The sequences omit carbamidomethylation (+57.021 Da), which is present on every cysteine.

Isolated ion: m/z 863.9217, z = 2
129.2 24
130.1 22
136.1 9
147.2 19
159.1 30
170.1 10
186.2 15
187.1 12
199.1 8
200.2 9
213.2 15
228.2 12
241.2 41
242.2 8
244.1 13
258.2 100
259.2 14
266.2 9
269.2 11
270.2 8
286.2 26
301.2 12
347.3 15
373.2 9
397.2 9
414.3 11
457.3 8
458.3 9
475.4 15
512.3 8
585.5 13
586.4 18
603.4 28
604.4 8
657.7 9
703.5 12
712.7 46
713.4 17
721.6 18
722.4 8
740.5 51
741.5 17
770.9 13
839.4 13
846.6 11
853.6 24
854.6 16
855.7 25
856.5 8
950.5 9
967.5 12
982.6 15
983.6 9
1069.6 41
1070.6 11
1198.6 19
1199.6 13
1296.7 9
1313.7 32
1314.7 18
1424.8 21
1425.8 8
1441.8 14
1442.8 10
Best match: WVQDESELHQQSLK - very strong, 99%
PTMs: none
Molecular formula: C75H115N21O26
Bonds covered: 12 of 13
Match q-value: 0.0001
Precursor neutral mass: 1725.829 Da
Fragment annotation:
y1-H2O: 129.2
y1: 147.2
a2: 258.2
b2: 286.2
y3: 347.3
b3-NH3: 397.2
b3: 414.3
y4-H2O: 457.3
y4-NH3: 458.3
y4: 475.4
b4-NH3: 512.3
y5-H2O: 585.5
y5-NH3: 586.4
y5: 603.4
y5 isotope: 604.4
y11(2+): 657.7
y12-H2O(2+): 712.7
y12(2+): 721.6
y6: 740.5
y6 isotope: 741.5
y13(2+): 770.9
y7: 853.6
y7 isotope: 854.6
y8: 982.6
y8 isotope: 983.6
y9: 1069.6
y9 isotope: 1070.6
y10: 1198.6
y10 isotope: 1199.6
y11: 1313.7
y11 isotope: 1314.7
y12-NH3: 1424.8
y12-NH3 isotope: 1425.8
y12: 1441.8
y12 isotope: 1442.8

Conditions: The sample material stems from Exaiptasia diaphana. The protein sample was treated with trypsin for digestion. MS/MS on Orbitrap Fusion Lumos, fragmentation by HCD. Low-resolution MS/MS; allow 0.5 m/z on fragment masses.